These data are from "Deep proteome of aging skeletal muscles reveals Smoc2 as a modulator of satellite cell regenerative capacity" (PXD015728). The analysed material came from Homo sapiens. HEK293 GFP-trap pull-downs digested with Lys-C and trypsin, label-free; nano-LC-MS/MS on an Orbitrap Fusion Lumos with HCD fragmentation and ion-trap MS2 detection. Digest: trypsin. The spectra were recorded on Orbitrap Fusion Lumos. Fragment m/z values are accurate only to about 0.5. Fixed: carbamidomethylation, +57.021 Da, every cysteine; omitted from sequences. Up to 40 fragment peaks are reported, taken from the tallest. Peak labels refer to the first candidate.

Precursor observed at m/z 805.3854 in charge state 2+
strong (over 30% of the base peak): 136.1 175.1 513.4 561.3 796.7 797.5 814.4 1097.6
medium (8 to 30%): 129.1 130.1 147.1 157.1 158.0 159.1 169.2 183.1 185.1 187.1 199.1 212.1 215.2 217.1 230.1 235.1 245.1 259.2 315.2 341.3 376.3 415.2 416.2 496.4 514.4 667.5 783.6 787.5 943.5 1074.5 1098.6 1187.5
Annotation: {"175.1": "y1 +R", "667.5": "y5", "1097.6": "y9", "341.3": "b3 +RAI", "513.4": "b5 +GD", "814.4": "b8 +GED", "943.5": "b9 +E", "1074.5": "b10 +M", "1187.5": "b11 +L", "157.1": "y1-H2O", "259.2": "y2-NH3", "496.4": "b5-NH3", "129.1": "a1", "796.7": "precursor-H2O^2+", "514.4": "b5 M+1", "1098.6": "y9 M+1"}
Top hit: RAIGDGEDEMLFTR, firm
Modified residues: none
Formula: C67H108N20O24S
Precursor mass error: -0.2 ppm
Explained intensity: 53%
Cleavages seen: 7 of 13
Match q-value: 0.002
From protein: Insulin receptor substrate 4 (IRS4, O14654)
Position in protein: 384-397
Organism: Homo sapiens
Specificity: one end was not made by the enzyme